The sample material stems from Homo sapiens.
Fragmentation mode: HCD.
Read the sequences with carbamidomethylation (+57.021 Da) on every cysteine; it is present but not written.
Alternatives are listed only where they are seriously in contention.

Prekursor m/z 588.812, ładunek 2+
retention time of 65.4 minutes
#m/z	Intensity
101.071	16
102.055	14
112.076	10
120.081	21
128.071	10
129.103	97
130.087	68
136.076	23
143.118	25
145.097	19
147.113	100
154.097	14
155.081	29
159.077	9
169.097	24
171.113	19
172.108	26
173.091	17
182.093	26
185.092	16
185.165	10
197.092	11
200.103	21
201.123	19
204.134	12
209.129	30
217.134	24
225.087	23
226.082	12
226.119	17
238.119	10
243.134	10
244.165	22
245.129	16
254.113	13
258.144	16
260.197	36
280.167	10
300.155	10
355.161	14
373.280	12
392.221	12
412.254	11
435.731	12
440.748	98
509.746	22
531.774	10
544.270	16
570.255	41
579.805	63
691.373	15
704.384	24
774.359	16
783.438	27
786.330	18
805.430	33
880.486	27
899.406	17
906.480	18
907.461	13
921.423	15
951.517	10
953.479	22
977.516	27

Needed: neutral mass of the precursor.
From (m/z − 1.00728) × 2 we get 1175.609 Da.

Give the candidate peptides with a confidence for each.
QAATTDSELLK
Probability correct: 0.99
Close rivals: none

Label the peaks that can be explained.
101.07 = a1, 102.06 = imm. E, 129.10 = y1-18, 130.09 = y1-17, 147.11 = y1, 172.11 = a2, 182.09 = b2-18, 200.10 = b2, 254.11 = b3-17, 260.20 = y2, 355.16 = b4-17, 373.28 = y3, 570.26 = b6-18, 579.81 = prec-18^2, 704.38 = y6, 786.33 = b8-18, 805.43 = y7, 899.41 = b9-18, 906.48 = y8, 977.52 = y9

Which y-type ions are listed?
y1, y2, y3, y6, y7, y8 and y9.

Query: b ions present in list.
b2.

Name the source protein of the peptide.
Talin-2 (TLN2, Q9Y4G6), residues 758 to 768.

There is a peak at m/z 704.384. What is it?
The identity of the m/z 704.384 peak is y6: the last 6 residues (DSELLK), charge 1+.